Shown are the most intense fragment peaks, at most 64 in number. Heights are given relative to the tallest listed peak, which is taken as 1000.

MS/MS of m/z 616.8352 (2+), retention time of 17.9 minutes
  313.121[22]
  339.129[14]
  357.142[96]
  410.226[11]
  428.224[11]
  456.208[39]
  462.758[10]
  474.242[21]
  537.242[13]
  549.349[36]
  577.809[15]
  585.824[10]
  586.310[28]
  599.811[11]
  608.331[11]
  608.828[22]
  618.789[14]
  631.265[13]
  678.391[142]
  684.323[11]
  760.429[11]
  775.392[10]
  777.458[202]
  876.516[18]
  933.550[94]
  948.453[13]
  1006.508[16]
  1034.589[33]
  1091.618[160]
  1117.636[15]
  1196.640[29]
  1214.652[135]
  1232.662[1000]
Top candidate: (+26)-DGTGVVEFVRK
Posterior probability: 85%
Alternative assignments: something else (confidence 15%)
Modified residues: an acetaldehyde adduct on the N-terminus; Error: -0.2 ppm; Intensity explained: 80%; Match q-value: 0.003; From protein: Serine/arginine-rich splicing factor 1 (SRSF1, Q07955); Neutral mass: 1231.656 Da
Assigned peaks:
b4-H2O 339.129
b4 357.142
b5 456.208
y4 549.349
y5 678.391
b7 684.323
y6-NH3 760.429
y6 777.458
y8 933.550
y9 1034.589
y10 1091.618
precursor 1232.662

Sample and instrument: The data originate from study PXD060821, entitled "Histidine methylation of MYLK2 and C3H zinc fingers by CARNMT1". The study covers Caenorhabditis elegans and Homo sapiens. The digesting enzyme was trypsin. Data were collected on timsTOF Pro.